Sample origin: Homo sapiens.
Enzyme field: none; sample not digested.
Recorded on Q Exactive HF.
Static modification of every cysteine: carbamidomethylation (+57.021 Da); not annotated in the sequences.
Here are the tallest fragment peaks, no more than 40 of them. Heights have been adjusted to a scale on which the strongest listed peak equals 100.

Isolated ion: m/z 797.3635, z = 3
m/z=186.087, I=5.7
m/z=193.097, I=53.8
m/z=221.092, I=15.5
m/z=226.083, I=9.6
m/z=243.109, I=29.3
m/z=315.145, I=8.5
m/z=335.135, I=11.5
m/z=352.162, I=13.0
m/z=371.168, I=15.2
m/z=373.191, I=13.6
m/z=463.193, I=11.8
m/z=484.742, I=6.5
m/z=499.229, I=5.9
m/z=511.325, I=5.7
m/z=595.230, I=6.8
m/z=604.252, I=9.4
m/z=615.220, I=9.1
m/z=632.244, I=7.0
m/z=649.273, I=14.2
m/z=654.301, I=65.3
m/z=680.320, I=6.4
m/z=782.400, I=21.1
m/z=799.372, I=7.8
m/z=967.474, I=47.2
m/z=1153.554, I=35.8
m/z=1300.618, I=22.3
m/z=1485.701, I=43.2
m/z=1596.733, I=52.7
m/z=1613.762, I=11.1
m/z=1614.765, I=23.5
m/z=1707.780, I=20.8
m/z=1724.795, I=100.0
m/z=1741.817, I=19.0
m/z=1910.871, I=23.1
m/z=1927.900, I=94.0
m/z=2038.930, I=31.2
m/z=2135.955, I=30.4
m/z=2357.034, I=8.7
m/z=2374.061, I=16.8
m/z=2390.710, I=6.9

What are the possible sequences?
- GYNQWQQGQFWGQKPWSQH - firm

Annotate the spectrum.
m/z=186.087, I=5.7 [y3 2+]
m/z=193.097, I=53.8 [a2]
m/z=221.092, I=15.5 [b2]
m/z=226.083, I=9.6 [unassigned]
m/z=243.109, I=29.3 [int NQ]
m/z=315.145, I=8.5 [int QW]
m/z=335.135, I=11.5 [b3]
m/z=352.162, I=13.0 [unassigned]
m/z=371.168, I=15.2 [y3]
m/z=373.191, I=13.6 [unassigned]
m/z=463.193, I=11.8 [b4]
m/z=484.742, I=6.5 [unassigned]
m/z=499.229, I=5.9 [int PWSQ]
m/z=511.325, I=5.7 [unassigned]
m/z=595.230, I=6.8 [unassigned]
m/z=604.252, I=9.4 [unassigned]
m/z=615.220, I=9.1 [unassigned]
m/z=632.244, I=7.0 [b5-NH3]
m/z=649.273, I=14.2 [b5]
m/z=654.301, I=65.3 [y5]
m/z=680.320, I=6.4 [unassigned]
m/z=782.400, I=21.1 [y6]
m/z=799.372, I=7.8 [unassigned]
m/z=967.474, I=47.2 [y8]
m/z=1153.554, I=35.8 [y9]
m/z=1300.618, I=22.3 [y10]
m/z=1485.701, I=43.2 [y12]
m/z=1596.733, I=52.7 [y13-NH3]
m/z=1613.762, I=11.1 [y13]
m/z=1614.765, I=23.5 [unassigned]
m/z=1707.780, I=20.8 [unassigned]
m/z=1724.795, I=100.0 [y14-NH3]
m/z=1741.817, I=19.0 [y14]
m/z=1910.871, I=23.1 [y15-NH3]
m/z=1927.900, I=94.0 [y15]
m/z=2038.930, I=31.2 [y16-NH3]
m/z=2135.955, I=30.4 [unassigned]
m/z=2357.034, I=8.7 [unassigned]
m/z=2374.061, I=16.8 [unassigned]
m/z=2390.710, I=6.9 [unassigned]